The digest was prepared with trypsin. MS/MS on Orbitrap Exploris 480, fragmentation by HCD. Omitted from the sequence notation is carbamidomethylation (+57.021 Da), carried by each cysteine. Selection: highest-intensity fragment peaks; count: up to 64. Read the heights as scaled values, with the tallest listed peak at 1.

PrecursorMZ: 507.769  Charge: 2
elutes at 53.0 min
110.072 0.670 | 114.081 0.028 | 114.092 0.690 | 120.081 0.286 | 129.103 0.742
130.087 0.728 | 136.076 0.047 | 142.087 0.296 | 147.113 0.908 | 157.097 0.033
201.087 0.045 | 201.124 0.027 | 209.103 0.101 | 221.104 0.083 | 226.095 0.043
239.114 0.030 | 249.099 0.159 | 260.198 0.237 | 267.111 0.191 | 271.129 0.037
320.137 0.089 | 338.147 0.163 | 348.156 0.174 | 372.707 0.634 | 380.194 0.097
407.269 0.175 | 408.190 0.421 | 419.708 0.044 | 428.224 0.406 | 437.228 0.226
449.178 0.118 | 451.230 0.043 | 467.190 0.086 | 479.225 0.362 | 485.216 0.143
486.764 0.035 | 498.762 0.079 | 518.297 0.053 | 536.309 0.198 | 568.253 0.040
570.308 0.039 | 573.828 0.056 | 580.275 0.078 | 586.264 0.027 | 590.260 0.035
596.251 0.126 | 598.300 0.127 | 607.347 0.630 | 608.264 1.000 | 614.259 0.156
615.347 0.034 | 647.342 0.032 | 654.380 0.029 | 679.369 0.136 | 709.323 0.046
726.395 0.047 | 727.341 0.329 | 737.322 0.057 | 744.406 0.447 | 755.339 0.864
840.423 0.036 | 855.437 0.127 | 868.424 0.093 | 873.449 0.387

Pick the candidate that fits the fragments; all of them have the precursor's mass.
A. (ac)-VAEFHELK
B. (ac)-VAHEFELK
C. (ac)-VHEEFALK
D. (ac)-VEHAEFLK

D fits best. Matched b and y ions: 7 for A, 9 for B, 9 for C and 16 for D.

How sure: high
Fragment assignments: {"110.072": "H immonium", "114.092": "a1", "120.081": "F immonium", "129.103": "y1-H2O", "130.087": "y1-NH3", "142.087": "b1", "147.113": "y1", "201.087": "int AE", "209.103": "int HA", "239.114": "int EH-CO", "249.099": "int EH-H2O", "260.198": "y2", "267.111": "int EH", "271.129": "b2", "320.137": "int EHA-H2O", "338.147": "int EHA", "348.156": "int AEF", "372.707": "y6++", "380.194": "a3", "407.269": "y3", "408.190": "b3", "428.224": "y7-H2O++", "437.228": "y7++", "451.230": "a4", "467.190": "int EHAE", "479.225": "b4", "485.216": "int HAEF", "498.762": "precursor-H2O++", "518.297": "y4-H2O", "536.309": "y4", "580.275": "a5", "590.260": "b5-H2O", "607.347": "y5", "608.264": "b5", "726.395": "y6-H2O", "727.341": "a6", "737.322": "b6-H2O", "744.406": "y6", "755.339": "b6", "840.423": "a7", "855.437": "y7-H2O", "868.424": "b7", "873.449": "y7"}